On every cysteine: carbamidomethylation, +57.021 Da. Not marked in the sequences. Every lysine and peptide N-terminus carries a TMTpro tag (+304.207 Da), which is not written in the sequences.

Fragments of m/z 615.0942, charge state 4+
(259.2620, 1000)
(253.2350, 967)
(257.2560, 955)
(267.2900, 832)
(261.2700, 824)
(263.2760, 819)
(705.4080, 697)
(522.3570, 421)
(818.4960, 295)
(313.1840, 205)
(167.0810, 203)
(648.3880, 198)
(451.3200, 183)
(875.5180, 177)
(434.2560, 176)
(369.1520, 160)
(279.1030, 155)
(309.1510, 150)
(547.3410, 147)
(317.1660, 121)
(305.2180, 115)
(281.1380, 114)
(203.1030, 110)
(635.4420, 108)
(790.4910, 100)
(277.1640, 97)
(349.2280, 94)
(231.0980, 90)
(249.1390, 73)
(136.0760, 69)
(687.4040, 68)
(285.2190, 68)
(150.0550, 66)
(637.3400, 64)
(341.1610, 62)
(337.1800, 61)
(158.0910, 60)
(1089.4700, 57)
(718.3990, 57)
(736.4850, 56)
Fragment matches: y1 +K 451.3200, y2 +A 522.3570, y3 +I 635.4420, y4 +T 736.4850, b1 +E 434.2560, b2 +I 547.3410, b3 +T 648.3880, b4 +G 705.4080, b5 +I 818.4960, b6 +G 875.5180, b4-H2O 687.4040
Candidate: EITGIGPSTTTETETIAK
Certainty: almost certain, 99%
Formula: C94[13C]14H183N21[15N]4O38; Monoisotopic mass: 2456.3507 Da; Precursor error: -1.2 ppm; Explained intensity: 25%; Backbone bonds with an ion: 10 of 17; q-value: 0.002; Source protein: VPS26 retromer complex component A (Vps26a, A0A8C2LYK8); Location: 247-264; Order not shown by the fragments: P7-E14

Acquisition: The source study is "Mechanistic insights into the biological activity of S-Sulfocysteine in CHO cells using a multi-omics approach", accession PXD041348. The sample comes from Cricetulus griseus. Conditions of this sample: run type: fraction series; strain: CHO-K1 GS; material: cells; extract: tryptic peptides, high pH reversed-phase fraction; fraction: fraction 2. Peptides were produced with trypsin as the protease. Instrument used: timsTOF Pro.